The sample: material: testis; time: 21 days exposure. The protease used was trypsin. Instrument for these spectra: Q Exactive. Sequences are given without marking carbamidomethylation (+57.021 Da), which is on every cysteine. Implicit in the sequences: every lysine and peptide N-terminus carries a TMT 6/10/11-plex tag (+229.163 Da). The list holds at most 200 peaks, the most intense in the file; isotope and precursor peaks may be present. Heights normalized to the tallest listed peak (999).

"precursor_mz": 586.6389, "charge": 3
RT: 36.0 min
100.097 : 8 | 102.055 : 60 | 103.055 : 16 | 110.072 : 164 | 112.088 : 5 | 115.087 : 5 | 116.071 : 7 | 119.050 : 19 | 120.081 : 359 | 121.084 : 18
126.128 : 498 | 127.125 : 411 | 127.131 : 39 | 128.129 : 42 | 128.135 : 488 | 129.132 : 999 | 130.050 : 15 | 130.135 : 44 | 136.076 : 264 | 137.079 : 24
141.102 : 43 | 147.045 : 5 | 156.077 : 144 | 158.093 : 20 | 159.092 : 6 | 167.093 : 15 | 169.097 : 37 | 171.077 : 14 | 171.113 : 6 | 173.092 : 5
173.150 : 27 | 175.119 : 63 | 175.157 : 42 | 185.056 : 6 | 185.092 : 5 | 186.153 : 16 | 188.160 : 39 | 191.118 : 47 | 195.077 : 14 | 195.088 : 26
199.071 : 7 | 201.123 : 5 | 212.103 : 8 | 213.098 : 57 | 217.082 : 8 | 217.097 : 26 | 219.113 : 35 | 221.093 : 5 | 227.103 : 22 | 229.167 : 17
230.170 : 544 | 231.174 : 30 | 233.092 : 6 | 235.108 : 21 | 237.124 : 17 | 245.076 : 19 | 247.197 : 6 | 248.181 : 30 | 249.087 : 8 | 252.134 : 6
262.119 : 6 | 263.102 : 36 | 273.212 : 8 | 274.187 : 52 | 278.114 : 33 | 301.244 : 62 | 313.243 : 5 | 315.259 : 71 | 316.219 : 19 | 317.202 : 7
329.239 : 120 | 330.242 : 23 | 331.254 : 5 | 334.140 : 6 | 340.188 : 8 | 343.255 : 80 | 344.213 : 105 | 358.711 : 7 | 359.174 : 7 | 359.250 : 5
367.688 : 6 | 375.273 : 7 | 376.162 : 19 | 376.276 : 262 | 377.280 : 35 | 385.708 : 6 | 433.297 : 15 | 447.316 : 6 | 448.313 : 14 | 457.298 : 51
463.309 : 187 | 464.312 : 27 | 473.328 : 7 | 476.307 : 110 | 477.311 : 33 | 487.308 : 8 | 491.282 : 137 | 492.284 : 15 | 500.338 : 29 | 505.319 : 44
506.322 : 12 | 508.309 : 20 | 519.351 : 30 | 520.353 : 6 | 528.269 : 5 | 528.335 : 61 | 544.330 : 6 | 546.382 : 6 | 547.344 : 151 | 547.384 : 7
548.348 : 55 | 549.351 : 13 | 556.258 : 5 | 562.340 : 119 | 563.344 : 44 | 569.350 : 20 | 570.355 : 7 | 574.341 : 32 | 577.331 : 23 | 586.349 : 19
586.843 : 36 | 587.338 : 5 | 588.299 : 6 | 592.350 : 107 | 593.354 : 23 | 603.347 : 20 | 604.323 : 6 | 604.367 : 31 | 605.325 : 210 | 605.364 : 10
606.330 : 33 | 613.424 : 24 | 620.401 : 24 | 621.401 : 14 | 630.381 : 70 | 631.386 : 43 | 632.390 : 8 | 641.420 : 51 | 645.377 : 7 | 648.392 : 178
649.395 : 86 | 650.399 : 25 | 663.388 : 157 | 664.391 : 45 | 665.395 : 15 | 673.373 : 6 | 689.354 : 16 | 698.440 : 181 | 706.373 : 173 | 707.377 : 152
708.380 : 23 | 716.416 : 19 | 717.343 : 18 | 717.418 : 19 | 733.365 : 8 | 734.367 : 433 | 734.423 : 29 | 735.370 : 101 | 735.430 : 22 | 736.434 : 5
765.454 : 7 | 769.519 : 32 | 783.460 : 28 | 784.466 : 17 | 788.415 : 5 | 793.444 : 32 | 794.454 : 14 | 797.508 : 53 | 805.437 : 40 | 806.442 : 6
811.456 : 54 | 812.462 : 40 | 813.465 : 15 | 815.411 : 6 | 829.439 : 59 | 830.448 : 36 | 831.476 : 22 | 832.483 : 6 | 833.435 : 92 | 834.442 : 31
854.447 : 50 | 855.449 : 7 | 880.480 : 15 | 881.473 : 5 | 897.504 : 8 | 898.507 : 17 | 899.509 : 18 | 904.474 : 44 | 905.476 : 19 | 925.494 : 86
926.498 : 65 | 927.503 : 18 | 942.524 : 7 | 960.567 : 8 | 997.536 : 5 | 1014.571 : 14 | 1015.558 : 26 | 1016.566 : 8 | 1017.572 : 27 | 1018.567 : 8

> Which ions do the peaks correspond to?
376.276 -> y1 | 463.309 -> y2 | 592.350 -> y3 | 854.447 -> y5 | 344.213 -> b1 | 491.282 -> b2 | 605.325 -> b3 | 734.367 -> b4 | 833.435 -> b5 | 904.474 -> b6 | 359.250 -> y1-NH3 | 574.341 -> y3-H2O | 588.299 -> b3-NH3 | 717.343 -> b4-NH3 | 316.219 -> a1 | 577.331 -> a3 | 706.373 -> a4 | 805.437 -> a5 | 334.140 -> internal AFD | 102.055 -> E immonium | 120.081 -> F immonium | 230.170 -> tag ion | 126.128 -> reporter ion | 127.125 -> reporter ion | 127.131 -> reporter ion | 128.129 -> reporter ion | 128.135 -> reporter ion | 129.132 -> reporter ion | 130.135 -> reporter ion | 121.084 -> F immonium iso1 | 231.174 -> tag ion iso1 | 377.280 -> y1 iso1 | 464.312 -> y2 iso1 | 492.284 -> b2 iso1 | 593.354 -> y3 iso1 | 606.330 -> b3 iso1 | 707.377 -> a4 iso1 | 708.380 -> a4 iso2 | 735.370 -> b4 iso1 | 806.442 -> a5 iso1 | 834.442 -> b5 iso1 | 855.449 -> y5 iso1 | 905.476 -> b6 iso1

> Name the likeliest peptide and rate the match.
{"NFNEVAFDESK": "firm, 99%"}